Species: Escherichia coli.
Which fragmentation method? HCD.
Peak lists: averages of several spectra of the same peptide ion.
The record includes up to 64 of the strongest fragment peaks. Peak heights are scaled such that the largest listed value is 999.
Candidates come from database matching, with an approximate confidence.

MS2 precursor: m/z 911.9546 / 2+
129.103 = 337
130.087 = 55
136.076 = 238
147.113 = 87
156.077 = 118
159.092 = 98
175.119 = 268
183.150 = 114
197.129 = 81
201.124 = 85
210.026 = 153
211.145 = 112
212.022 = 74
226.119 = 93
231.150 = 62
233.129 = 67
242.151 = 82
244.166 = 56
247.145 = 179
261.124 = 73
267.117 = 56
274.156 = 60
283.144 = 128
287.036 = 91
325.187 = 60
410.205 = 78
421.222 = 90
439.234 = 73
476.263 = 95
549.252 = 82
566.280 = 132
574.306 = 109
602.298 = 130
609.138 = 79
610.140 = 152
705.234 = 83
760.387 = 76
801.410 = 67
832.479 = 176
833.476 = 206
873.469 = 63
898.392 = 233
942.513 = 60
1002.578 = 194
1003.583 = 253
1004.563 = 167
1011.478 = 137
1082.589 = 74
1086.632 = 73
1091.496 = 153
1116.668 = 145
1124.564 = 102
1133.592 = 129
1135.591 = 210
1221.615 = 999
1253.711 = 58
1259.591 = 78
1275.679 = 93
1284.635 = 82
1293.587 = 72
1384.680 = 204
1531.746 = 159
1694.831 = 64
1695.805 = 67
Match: KYFYPLISNMPMYR (99%)
Elemental formula: C87H127N19O20S2; Calculated monoisotopic mass: 1821.8946 Da; Stretches of unproven order: K1-Y2, S8-M10, P11-Y13
Peak annotations: 136.076 -> immonium Y; 175.119 -> y1; 274.156 -> b2-H2O; 421.222 -> b3-H2O; 439.234 -> b3; 549.252 -> y4-NH3; 566.280 -> y4; 574.306 -> a4; 602.298 -> b4; 898.392 -> y7; 1011.478 -> y8; 1124.564 -> y9; 1221.615 -> y10; 1384.680 -> y11; 1531.746 -> y12